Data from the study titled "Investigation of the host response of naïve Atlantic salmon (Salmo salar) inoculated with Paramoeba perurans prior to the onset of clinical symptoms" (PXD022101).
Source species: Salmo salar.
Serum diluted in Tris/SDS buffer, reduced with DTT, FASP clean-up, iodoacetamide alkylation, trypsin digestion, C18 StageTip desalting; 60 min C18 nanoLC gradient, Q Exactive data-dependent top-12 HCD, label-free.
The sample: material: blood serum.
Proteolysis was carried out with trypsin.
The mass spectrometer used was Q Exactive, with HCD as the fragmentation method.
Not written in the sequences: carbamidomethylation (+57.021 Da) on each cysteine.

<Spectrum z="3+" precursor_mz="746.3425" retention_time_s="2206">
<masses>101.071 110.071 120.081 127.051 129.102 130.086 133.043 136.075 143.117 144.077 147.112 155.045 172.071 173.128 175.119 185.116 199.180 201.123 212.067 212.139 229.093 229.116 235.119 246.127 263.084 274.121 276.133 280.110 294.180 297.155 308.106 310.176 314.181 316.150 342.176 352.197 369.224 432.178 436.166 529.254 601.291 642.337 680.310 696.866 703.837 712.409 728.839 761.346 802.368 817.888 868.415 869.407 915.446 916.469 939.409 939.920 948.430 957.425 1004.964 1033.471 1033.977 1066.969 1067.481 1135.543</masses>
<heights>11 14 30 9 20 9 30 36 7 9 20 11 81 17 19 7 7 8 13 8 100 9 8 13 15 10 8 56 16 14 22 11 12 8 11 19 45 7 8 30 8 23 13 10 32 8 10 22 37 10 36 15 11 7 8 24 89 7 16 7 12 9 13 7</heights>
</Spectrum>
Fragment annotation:
mz,ion
229.093,b3
948.430,y15++
172.071,b2
369.224,y3
802.368,y6
868.415,y14++
136.075,immonium Y
703.837,y11++
133.043,immonium C(cam)
529.254,y4
939.920,y15-NH3++
642.337,y5
761.346,y12++
352.197,y3-NH3
175.119,y1
1004.964,y16++
212.067,b3-NH3
246.127,IC-CO internal
314.181,a4
1033.977,y17++ 13C
915.446,y7
155.045,b2-NH3
342.176,b4
817.888,y13++
274.121,IC internal
144.077,a2
229.116,ID internal
201.123,ID-CO internal
185.116,y3++
1033.471,y17++
1135.543,y9
Best match: NGGICTIDRDGYLCLCPPR 99%
Backbone bonds with an ion: 14 of 18
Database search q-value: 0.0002